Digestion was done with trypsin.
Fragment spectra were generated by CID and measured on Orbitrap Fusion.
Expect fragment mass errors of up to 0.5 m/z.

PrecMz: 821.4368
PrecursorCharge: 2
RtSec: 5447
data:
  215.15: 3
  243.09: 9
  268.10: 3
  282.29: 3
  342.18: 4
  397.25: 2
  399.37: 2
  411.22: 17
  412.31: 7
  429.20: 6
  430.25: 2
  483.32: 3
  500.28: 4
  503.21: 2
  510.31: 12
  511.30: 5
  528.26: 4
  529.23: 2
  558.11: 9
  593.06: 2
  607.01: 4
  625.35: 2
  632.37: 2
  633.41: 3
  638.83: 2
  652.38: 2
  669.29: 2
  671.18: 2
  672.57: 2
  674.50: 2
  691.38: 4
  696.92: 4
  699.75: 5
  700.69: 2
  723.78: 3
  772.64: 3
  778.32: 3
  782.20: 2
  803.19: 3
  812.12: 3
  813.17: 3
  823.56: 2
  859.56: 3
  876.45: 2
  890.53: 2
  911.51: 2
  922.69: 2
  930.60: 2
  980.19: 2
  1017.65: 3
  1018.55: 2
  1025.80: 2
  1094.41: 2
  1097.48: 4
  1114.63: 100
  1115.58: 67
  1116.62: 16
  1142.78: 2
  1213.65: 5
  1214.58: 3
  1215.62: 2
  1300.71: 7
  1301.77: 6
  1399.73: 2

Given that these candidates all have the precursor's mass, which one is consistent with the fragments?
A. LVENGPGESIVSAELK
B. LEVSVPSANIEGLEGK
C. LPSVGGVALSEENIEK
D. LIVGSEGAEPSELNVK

Candidate B, LEVSVPSANIEGLEGK. Matched b and y ions stand at 2 for A, 18 for B, 5 for C and 0 for D.

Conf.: 0.99
Fragment ions:
503.21: y5
632.37: y6
859.56: y8
930.60: y9
1017.65: y10
1114.63: y11
558.11: y11^2+
1213.65: y12
1300.71: y13
1399.73: y14
243.09: b2
342.18: b3
528.26: b5
625.35: b6
1097.48: y11-NH3
411.22: b4-H2O
510.31: b5-H2O
215.15: a2
500.28: a5
529.23: b5 M+1
1115.58: y11 M+1
1214.58: y12 M+1
1301.77: y13 M+1